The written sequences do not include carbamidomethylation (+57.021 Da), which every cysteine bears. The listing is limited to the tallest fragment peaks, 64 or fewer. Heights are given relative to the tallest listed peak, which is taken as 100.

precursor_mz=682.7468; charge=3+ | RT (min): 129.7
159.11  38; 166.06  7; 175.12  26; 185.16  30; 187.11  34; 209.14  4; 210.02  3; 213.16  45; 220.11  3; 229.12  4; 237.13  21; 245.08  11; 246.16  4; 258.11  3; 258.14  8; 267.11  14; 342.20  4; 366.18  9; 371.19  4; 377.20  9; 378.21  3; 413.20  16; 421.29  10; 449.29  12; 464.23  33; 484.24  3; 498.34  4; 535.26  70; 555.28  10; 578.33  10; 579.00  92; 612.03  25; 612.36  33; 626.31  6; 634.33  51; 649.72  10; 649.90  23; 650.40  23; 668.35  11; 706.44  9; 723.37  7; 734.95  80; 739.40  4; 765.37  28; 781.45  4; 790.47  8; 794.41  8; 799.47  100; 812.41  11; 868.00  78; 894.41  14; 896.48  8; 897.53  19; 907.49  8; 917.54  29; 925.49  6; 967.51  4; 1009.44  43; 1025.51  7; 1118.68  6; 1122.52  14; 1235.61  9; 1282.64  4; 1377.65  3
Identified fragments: y1 +R = 175.12 | y4 +PLL = 498.34 | y11^2 = 649.90 | y12^2 +L = 706.44 | y13^2 +G = 734.95 | y14^2 +E = 799.47 | y15^2 +H = 868.00 | y15^3 = 579.00 | y16^2 +V = 917.54 | y16^3 = 612.03 | y17^3 +L = 649.72 | b2 +VL = 213.16 | b4 +VH = 449.29 | b5 +E = 578.33 | y7-NH3 = 897.53 | y14-H2O^2 = 790.47 | a2 = 185.16 | a4 = 421.29 | internal VHE = 366.18 | y16^3 13C = 612.36 | y11^2 13C = 650.40
Shortlist:
* VLVHEGLGTLLPYRPLLR: 90%
Elemental formula: C96H160N26O23
Intensity explained: 55%
Backbone bonds with an ion: 9 of 17
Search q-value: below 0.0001
Protein's organism: Pseudomonas aeruginosa
Neutral mass: 2045.219 Da
Order not fixed by the main ion series: G8-R14, P15-L17
Likely co-fragmented peptide: SVAPSLDAALLDEMVASMAR, 3+, precursor 683.01. Ions: b2 = 187.11 | y2 = 246.16 | b3 = 258.14 | y3 = 377.20 | y4 = 464.23 | y5 = 535.26 | y6 = 634.33 | y7 = 765.37 | b9 = 812.41 | y8 = 894.41 | b10 = 925.49 | y9 = 1009.44 | y11 = 1235.61 | b13 = 1282.64

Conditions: The sample is from Pseudomonas aeruginosa PAO1. Sample details: strain: PAO1; material: cell lysate; medium: iron-starvation medium. The proteins were cleaved with trypsin. The mass spectrometer was Q Exactive.